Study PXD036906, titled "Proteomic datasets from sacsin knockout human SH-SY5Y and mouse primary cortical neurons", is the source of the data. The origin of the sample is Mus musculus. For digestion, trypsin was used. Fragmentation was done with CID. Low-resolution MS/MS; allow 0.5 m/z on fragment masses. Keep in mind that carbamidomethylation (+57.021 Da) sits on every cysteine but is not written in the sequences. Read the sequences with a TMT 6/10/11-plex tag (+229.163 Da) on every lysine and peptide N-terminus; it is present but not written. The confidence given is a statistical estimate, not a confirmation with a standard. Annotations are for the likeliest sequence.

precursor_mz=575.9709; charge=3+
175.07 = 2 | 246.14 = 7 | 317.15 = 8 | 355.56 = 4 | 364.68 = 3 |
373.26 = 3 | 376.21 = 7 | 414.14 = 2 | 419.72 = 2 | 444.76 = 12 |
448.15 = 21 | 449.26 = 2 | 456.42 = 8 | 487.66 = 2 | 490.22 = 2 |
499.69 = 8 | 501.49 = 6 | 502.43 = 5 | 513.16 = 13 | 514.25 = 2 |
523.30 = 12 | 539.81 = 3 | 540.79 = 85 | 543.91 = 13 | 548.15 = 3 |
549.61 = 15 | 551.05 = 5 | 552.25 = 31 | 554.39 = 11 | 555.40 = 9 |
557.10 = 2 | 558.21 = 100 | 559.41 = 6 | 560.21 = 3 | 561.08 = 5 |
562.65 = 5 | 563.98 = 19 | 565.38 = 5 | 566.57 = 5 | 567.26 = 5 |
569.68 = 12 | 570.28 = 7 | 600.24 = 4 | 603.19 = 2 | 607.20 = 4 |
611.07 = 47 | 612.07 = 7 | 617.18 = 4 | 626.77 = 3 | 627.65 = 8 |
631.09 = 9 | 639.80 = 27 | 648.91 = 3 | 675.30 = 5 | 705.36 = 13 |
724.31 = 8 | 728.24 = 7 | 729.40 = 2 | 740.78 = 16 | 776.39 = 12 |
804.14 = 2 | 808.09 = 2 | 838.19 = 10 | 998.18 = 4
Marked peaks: [(175.07, "y1 +R"), (246.14, "y2 +A"), (317.15, "y3 +A"), (448.15, "y4 +M"), (611.07, "y5 +Y"), (724.31, "y6 +L"), (838.19, "y7 +N"), (419.72, "y7++"), (499.69, "y8++ +C"), (563.98, "y9++ +Q"), (607.20, "y10++ +S"), (414.14, "b2 +AL"), (513.16, "b3 +V"), (600.24, "b4 +S"), (728.24, "b5 +Q"), (444.76, "b6++ +C"), (558.21, "b8++ +NL"), (639.80, "b9++ +Y"), (705.36, "b10++ +M"), (740.78, "b11++ +A"), (776.39, "b12++ +A"), (449.26, "y4 M+1"), (514.25, "b3 M+1"), (612.07, "y5 M+1"), (729.40, "b5 M+1")]
Call: ALVSQCNLYMAAR
Match probability: 0.99
Modifications: only the fixed ones; Chemical formula: C71[13C]4H125N20[15N]O21S2; Monoisotopic mass: 1724.8905 Da; Bonds covered: 11 of 12; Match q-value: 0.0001; Protein's organism: Mus musculus; Order not shown by the fragments: A1-L2